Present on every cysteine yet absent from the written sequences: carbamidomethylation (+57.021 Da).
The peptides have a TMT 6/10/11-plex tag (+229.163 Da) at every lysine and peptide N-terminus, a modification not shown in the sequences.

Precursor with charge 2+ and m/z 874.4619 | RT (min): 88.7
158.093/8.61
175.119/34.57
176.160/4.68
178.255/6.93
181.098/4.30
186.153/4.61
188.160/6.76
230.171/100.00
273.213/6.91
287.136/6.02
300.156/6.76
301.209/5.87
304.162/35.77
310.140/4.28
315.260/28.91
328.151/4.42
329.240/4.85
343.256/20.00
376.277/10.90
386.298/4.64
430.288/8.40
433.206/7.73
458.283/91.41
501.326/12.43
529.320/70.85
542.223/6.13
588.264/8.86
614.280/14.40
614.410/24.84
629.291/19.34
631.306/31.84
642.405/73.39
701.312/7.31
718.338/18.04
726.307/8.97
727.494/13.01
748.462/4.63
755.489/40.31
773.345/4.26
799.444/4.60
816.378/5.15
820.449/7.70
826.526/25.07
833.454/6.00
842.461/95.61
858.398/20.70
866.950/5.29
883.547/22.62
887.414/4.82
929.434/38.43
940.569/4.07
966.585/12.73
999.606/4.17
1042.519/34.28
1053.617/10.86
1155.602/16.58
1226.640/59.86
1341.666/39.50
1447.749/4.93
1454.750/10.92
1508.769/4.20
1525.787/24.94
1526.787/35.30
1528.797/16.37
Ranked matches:
#1 IDAIIAGM[+15.9949]SPTEER - 0.99
Calculated mass: 1746.9025 Da
Matched intensity: 81%
Bond coverage: 12 of 13
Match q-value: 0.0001
Source protein: Extracellular solute-binding protein family 3 (Dhaf_2296, B8FT93)
Measured neutral mass: 1746.909 Da
Ions assigned: y1-NH3 = 158.093; y1 = 175.119; cleaved tag = 230.171; y2-NH3 = 287.136; DAI internal = 300.156; y2 = 304.162; PTE-H2O internal = 310.140; a1 = 315.260; PTE internal = 328.151; b1 = 343.256; a2 = 430.288; y3 = 433.206; b2 = 458.283; a3 = 501.326; b3 = 529.320; y5-NH3 = 614.280; a4 = 614.410; y5 = 631.306; b4 = 642.405; y6-NH3 = 701.312; y6 = 718.338; a5 = 727.494; b5 = 755.489; b6 = 826.526; precursor-CH4SO²⁺ = 842.461; y8-CH4SO = 858.398; b7 = 883.547; y9-CH4SO = 929.434; b8-CH4SO = 966.585; y10-CH4SO = 1042.519; b9-CH4SO = 1053.617; y11-CH4SO = 1155.602; y12-CH4SO = 1226.640; y13-CH4SO = 1341.666

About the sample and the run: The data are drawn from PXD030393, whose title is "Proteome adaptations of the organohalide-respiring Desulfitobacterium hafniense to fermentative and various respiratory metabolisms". The specimen is from Desulfitobacterium hafniense DCB-2. The sample: strain: DCB-2; material: cells; extract: OFF-Gel peptide fraction; fraction: 01. Proteins were cut into peptides with trypsin. Setup: Orbitrap Fusion Lumos, HCD.